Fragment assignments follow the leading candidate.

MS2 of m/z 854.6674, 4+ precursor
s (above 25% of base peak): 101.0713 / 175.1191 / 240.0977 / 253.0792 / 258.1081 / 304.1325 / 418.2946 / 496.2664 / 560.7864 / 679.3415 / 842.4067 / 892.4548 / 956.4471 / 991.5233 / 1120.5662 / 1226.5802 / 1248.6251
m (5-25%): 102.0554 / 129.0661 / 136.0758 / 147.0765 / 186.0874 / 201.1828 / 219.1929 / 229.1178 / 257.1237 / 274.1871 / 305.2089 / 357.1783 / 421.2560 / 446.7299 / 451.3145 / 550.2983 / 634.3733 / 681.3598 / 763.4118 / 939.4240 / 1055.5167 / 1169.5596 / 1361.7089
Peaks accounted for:
  175.1191 y(1)
  274.1871 y(2)
  421.2560 y(3)
  550.2983 y(4)
  679.3415 y(5)
  842.4067 y(6)
  956.4471 y(7)
  1055.5167 y(8)
  1169.5596 y(9)
  1226.5802 y(10)
  418.2946 b(1)
  634.3733 b(3)
  763.4118 b(4)
  892.4548 b(5)
  991.5233 b(6)
  1120.5662 b(7)
  1248.6251 b(8)
  1361.7089 b(9)
  939.4240 y(7)-NH3
  129.0661 int. AG
  186.0874 int. GQ
  229.1178 int. EV
  240.0977 int. EQ-H2O
  257.1237 int. AGQ
  258.1081 int. EQ
  357.1783 int. VEQ
  101.0713 imm. Q
  102.0554 imm. E
  136.0758 imm. Y
Assignment: [iTRAQ8plex]-LTDEEVEQLLAGQEDSQGNVNYEEFVR [99%]
Precursor mass error: +1.0 ppm; Intensity explained: 78%; Bond coverage: 18 of 26; Species: Penaeus vannamei

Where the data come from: The sample is from Penaeus vannamei. Recorded for this sample: material: hepatopancreas; treatment: white spot syndrome virus infection; time: 12 h post infection. Protein cleavage by trypsin. Recorded on Q Exactive HF.